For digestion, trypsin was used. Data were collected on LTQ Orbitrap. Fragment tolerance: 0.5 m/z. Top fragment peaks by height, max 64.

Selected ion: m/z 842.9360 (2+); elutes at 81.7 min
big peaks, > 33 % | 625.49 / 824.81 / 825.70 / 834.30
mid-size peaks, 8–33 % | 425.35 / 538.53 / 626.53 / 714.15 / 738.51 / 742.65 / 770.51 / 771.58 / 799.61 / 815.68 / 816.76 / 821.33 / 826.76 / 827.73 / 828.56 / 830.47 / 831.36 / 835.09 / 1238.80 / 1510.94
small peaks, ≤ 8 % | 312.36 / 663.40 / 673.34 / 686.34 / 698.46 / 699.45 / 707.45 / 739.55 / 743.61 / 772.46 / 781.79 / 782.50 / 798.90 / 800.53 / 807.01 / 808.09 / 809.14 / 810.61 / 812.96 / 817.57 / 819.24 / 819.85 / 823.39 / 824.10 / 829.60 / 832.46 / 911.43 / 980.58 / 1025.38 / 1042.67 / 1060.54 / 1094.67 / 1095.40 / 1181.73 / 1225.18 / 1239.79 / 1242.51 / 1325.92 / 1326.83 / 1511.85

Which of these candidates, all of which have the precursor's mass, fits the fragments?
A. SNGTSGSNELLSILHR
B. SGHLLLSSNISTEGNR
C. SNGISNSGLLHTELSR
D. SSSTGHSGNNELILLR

(A)
Matched b and y ions stand at 17 for A, 5 for B, 7 for C and 4 for D.

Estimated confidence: near certain
Fragment matches:
312.36	y2
425.35	y3
538.53	y4
625.49	y5
738.51	y6
1094.67	y9
1181.73	y10
1238.80	y11
1325.92	y12
663.40	y12++
714.15	y13++
742.65	y14++
799.61	y15++
1060.54	b11
1510.94	b15
1042.67	b11-H2O
834.30	p-H2O++
626.53	y5 M+1
739.55	y6 M+1
1239.79	y11 M+1
1511.85	b15 M+1